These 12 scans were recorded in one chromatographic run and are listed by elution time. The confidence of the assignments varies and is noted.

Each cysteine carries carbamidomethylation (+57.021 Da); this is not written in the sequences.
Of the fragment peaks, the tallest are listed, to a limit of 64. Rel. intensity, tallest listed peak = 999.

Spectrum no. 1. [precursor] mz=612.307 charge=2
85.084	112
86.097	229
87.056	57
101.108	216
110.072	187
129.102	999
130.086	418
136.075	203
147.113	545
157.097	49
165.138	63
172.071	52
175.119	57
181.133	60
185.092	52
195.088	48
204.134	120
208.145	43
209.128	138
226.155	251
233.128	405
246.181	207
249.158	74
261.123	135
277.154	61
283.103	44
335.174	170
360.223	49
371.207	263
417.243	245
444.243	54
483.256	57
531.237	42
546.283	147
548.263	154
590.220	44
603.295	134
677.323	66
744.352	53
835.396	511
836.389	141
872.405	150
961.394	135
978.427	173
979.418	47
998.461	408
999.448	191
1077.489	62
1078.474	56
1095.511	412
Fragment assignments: {"87.056": "N immonium", "101.108": "a1", "129.102": "y1-H2O", "130.086": "y1-NH3", "136.075": "Y immonium", "147.113": "y1", "172.071": "internal GN", "208.145": "b2-H2O", "209.128": "b2-NH3", "226.155": "b2", "233.128": "internal PY-CO", "246.181": "y2", "261.123": "internal PY", "360.223": "y3", "371.207": "b3-H2O", "417.243": "y4", "546.283": "y5", "548.263": "y10++", "603.295": "precursor-H2O++", "677.323": "y6", "835.396": "y8", "961.394": "b9-NH3", "978.427": "b9", "998.461": "y9", "1077.489": "b10", "1078.474": "y10-NH3", "1095.511": "y10"}
Possible identities:
1. KPYGTMEGNVK	firm, 99%

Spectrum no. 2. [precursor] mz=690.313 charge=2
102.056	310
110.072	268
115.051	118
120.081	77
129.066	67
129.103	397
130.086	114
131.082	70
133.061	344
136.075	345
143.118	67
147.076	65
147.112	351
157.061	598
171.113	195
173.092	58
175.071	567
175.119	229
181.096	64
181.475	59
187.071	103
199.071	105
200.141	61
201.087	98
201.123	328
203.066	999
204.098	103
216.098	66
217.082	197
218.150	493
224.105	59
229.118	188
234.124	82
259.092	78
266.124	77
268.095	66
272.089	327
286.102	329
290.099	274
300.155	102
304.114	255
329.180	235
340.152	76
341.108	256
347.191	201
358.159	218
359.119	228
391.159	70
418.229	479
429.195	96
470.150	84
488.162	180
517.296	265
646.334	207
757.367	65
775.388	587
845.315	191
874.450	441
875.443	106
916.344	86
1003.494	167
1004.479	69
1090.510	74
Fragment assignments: {"102.056": "E immonium", "129.103": "y1-H2O", "130.086": "y1-NH3", "143.118": "internal VA-CO", "147.112": "y1", "171.113": "internal VA", "173.092": "internal AE-CO", "175.071": "a2", "199.071": "internal SE-H2O", "201.087": "internal AE", "201.123": "y2-NH3", "203.066": "b2", "217.082": "internal SE", "218.150": "y2", "229.118": "internal EV", "259.092": "internal EE", "272.089": "b3-H2O", "286.102": "internal SSE-H2O", "290.099": "b3", "300.155": "internal EVA", "304.114": "internal SSE", "329.180": "y3-H2O", "340.152": "internal EVE-H2O", "347.191": "y3", "358.159": "internal EVE", "359.119": "b4-H2O", "418.229": "y4", "429.195": "internal EEVA", "488.162": "b5-H2O", "517.296": "y5", "646.334": "y6", "757.367": "y7-H2O", "775.388": "y7", "845.315": "b8-H2O", "874.450": "y8", "1003.494": "y9", "1090.510": "y10"}
Possible identities:
1. SDSSEVEEVAEAK	firm, 99%

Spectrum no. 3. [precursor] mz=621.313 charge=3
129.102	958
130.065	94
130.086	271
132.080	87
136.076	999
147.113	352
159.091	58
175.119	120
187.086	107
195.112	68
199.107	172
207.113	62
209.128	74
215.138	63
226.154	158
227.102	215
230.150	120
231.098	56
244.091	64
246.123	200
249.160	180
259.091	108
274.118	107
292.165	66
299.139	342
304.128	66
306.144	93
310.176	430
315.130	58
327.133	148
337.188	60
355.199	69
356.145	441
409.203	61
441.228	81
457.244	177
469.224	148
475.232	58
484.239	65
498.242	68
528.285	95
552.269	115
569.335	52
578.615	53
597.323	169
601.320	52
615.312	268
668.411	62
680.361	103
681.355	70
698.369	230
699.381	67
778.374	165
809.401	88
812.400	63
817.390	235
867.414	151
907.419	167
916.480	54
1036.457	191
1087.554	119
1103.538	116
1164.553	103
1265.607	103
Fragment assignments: {"129.102": "y1-H2O", "130.086": "y1-NH3", "136.076": "Y immonium", "147.113": "y1", "199.107": "internal PE-CO", "209.128": "b2-NH3", "215.138": "internal IT", "226.154": "b2", "227.102": "internal PE", "230.150": "internal TK", "231.098": "internal EE-CO", "259.091": "internal EE", "292.165": "y2-H2O", "306.144": "internal SAF", "310.176": "y2", "337.188": "b3-H2O", "355.199": "b3", "356.145": "internal PEE", "457.244": "y3", "484.239": "b4", "528.285": "y4", "578.615": "y14+++", "597.323": "b5", "615.312": "y5", "680.361": "b6-H2O", "698.369": "b6", "778.374": "y6", "867.414": "y14++", "907.419": "y7", "1036.457": "y8", "1164.553": "y9", "1265.607": "y10"}
Possible identities:
1. KPEEITKEEYSAFYK	firm, 99%

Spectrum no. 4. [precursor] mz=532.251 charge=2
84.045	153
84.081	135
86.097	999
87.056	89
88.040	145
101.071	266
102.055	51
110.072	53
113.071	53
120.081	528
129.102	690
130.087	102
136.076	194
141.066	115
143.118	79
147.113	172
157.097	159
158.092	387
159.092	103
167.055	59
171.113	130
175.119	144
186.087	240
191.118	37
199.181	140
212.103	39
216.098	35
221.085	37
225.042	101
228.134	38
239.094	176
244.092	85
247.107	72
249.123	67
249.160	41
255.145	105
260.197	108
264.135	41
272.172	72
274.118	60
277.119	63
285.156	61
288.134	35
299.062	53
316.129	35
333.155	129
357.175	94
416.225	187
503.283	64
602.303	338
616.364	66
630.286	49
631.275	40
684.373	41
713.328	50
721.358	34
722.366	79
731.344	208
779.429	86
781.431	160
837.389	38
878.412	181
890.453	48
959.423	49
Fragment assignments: {"84.045": "E-H2O immonium", "87.056": "a1", "102.055": "E immonium", "120.081": "F immonium", "158.092": "a2", "159.092": "W immonium", "175.119": "y1", "186.087": "b2", "255.145": "y2-NH3", "272.172": "y2", "316.129": "b3-NH3", "333.155": "b3", "357.175": "y6-H2O++", "416.225": "y4", "602.303": "y5", "731.344": "y6", "878.412": "y7"}
Possible identities:
1. NAFEWGSPR	firm, 99%
Species: Glycine max
Further peaks fit a co-eluting peptide: GVQYLNEIK (2+), giving y1 147.113, b2 157.097, y2 260.197, b3 285.156, y4 503.283, y5 616.364, y6 779.429

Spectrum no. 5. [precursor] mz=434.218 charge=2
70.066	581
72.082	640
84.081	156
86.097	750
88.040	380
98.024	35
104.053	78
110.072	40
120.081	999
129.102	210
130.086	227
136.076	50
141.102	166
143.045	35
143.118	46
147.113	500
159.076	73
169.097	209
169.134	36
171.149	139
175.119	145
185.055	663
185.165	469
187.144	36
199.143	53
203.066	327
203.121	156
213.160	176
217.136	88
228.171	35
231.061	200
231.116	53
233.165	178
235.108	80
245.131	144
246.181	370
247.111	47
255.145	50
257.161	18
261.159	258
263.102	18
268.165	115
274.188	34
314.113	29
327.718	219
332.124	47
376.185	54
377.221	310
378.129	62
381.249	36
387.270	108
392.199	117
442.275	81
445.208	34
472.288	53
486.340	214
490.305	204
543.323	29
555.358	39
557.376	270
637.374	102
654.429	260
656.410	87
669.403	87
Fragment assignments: {"72.082": "V immonium", "84.081": "K-NH3 immonium", "86.097": "L/I immonium", "88.040": "a1", "104.053": "M immonium", "120.081": "F immonium", "129.102": "y1-H2O", "130.086": "y1-NH3", "147.113": "y1", "203.066": "a2", "203.121": "internal MV-CO", "217.136": "internal IM-CO", "228.171": "y2-H2O", "231.061": "b2", "231.116": "internal MV", "233.165": "internal FI-CO", "235.108": "internal DF-CO", "245.131": "internal IM", "246.181": "y2", "261.159": "internal FI", "263.102": "internal DF", "376.185": "internal DFI", "377.221": "y3", "378.129": "b3", "392.199": "internal FIM", "490.305": "y4", "637.374": "y5"}
Possible identities:
1. DDFIMVK	firm, 99%
Species: Glycine max

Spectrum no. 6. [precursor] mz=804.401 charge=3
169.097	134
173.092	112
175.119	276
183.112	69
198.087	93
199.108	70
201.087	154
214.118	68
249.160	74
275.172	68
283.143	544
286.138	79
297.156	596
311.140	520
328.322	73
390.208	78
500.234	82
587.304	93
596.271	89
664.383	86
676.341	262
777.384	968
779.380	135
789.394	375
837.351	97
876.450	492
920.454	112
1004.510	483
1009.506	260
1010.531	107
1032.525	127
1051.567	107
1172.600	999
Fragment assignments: {"169.097": "internal PA", "175.119": "y1", "283.143": "a2", "286.138": "internal VGE", "297.156": "internal PAQ", "311.140": "b2", "596.271": "b5", "676.341": "y6", "777.384": "y7", "876.450": "y8", "1004.510": "y9", "1172.600": "y11"}
Possible identities:
1. YFVGEVDTNTLPAQVTSNNSVR	good, 90%

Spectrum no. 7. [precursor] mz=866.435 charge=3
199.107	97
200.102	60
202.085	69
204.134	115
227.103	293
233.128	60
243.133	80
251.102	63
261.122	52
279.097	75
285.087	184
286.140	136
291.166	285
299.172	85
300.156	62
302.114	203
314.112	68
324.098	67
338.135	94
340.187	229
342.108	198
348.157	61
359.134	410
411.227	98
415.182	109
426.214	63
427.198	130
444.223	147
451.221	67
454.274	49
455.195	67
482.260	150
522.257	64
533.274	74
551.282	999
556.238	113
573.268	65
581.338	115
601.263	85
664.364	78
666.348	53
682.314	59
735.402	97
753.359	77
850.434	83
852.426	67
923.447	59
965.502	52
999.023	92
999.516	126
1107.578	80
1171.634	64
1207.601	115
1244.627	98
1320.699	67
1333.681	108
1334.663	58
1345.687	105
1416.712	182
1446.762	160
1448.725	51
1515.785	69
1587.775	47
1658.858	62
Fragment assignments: {"199.107": "internal EP-CO", "204.134": "y2", "227.103": "internal EP", "233.128": "internal PY-CO", "243.133": "internal LE", "251.102": "internal YS", "261.122": "internal PY", "286.140": "internal DGL", "291.166": "y3", "300.156": "internal GLE", "302.114": "b2", "340.187": "internal LEP", "348.157": "internal PYS", "359.134": "b3", "415.182": "internal DGLE", "482.260": "y9++", "533.274": "y5-H2O", "551.282": "y5", "573.268": "a5", "601.263": "b5", "664.364": "y6", "735.402": "y7", "850.434": "y8", "999.023": "y20++", "999.516": "y20++ 13C", "1244.627": "y12", "1345.687": "y13", "1416.712": "y14", "1515.785": "y15"}
Possible identities:
1. WDGLEPELAAVATGSHIDAIPYSGK	firm, 99%

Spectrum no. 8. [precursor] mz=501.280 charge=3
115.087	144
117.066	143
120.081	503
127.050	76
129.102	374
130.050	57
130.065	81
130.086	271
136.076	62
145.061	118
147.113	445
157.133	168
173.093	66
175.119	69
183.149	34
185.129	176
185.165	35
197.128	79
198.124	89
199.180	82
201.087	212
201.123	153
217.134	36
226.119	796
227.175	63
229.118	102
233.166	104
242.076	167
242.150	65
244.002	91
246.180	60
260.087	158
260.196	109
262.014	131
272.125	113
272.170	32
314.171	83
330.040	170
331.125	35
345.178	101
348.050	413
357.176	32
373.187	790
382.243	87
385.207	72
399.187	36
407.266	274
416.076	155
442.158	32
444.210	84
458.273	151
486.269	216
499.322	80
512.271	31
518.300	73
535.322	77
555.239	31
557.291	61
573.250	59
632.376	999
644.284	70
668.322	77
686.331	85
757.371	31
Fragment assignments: {"117.066": "a2", "120.081": "F immonium", "127.050": "b2-H2O", "129.102": "y1-H2O", "130.086": "y1-NH3", "145.061": "b2", "147.113": "y1", "242.076": "b3-H2O", "260.087": "b3", "260.196": "y2", "272.125": "internal AEA", "314.171": "internal LAE", "373.187": "internal PQF", "385.207": "internal LAEA", "407.266": "y3", "486.269": "internal IPQF", "518.300": "y4-NH3", "535.322": "y4", "557.291": "b6", "632.376": "y5", "668.322": "b7-H2O", "686.331": "b7", "757.371": "b8"}
Possible identities:
1. GSDILAEAIPQFIK	firm, 99%

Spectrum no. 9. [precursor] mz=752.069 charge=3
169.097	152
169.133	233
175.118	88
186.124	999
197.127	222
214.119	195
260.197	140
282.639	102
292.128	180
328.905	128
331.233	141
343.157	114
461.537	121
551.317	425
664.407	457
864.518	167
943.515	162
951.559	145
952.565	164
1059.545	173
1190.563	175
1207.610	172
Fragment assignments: {"186.124": "a2", "214.119": "b2", "260.197": "y2", "292.128": "internal GYA", "331.233": "y3", "343.157": "b3", "551.317": "y5", "664.407": "y6", "864.518": "y8", "951.559": "y9", "952.565": "y9 13C", "1190.563": "b11"}
Possible identities:
1. NVEAYKDALEGLSSIIGYAIK	good, 90%
Species: Glycine max

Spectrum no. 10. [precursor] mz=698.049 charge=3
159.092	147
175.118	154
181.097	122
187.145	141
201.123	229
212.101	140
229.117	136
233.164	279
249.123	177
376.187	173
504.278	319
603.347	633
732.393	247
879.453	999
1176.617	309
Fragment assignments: {"175.118": "y1", "201.123": "internal SL", "229.117": "internal DL", "233.164": "a2", "376.187": "internal VFE", "504.278": "y4", "603.347": "y5", "732.393": "y6", "879.453": "y7", "1176.617": "y10"}
Possible identities:
1. LFSLINDLPTVFEVVTER	good, 90%

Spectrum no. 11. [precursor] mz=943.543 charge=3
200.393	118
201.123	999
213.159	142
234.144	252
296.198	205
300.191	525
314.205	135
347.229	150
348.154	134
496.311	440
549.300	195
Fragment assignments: {"201.123": "b2", "213.159": "internal VL", "234.144": "y2", "296.198": "internal VLT-H2O", "300.191": "b3", "314.205": "internal VLT", "347.229": "y3", "348.154": "internal PSY", "496.311": "b5-H2O", "549.300": "y12-NH3++"}
Possible identities:
1. TVVLTIPSYVASTLLRPLSAAAADALSK	tentative, 60%

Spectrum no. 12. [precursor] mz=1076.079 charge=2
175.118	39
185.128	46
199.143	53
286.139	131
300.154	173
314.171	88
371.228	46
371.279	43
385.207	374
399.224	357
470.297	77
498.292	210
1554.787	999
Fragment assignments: {"175.118": "y1", "185.128": "internal AL", "199.143": "b2", "286.139": "internal VDA", "300.154": "internal DAL", "314.171": "b3", "385.207": "b4", "399.224": "internal VDAL", "470.297": "a5", "498.292": "b5", "1554.787": "y13"}
Possible identities:
1. VVDALVPLAEMFQYVSTLR	good, 90%
Species: Glycine max

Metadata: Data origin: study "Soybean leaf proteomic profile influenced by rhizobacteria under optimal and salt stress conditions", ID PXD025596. Sample from Glycine max. Sample details: material: leaf; setting: growth chamber, vermiculite; time: 28 days after planting. Digestion was done with trypsin. Instrument | Q Exactive HF.